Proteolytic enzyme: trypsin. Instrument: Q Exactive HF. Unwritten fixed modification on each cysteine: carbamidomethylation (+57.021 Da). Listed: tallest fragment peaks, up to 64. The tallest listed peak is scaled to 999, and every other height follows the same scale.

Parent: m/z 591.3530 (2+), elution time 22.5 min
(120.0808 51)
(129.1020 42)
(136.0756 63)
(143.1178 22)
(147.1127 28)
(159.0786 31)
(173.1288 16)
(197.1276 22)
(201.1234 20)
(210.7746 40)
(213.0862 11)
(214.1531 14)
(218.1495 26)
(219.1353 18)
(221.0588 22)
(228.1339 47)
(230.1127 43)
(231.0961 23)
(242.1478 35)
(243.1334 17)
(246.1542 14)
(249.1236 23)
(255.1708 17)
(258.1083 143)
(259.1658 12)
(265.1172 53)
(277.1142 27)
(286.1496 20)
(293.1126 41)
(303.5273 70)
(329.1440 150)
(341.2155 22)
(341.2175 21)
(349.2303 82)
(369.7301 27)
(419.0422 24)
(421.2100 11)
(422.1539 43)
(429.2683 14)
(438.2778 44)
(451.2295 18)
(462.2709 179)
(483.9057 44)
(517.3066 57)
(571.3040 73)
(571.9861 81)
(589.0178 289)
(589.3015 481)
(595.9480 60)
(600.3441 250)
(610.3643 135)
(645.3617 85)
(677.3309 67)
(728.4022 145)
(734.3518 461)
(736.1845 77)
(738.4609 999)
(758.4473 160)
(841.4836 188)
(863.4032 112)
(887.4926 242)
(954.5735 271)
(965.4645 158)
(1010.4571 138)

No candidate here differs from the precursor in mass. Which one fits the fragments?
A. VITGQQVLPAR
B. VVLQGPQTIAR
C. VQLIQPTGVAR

C; VQLIQPTGVAR. Matched b and y ions stand at 1 for A, 1 for B and 7 for C.

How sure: almost certain
Peak labels: 228.1339 is b2; 246.1542 is y2; 341.2175 is b3; 600.3441 is y6; 728.4022 is y7; 841.4836 is y8; 954.5735 is y9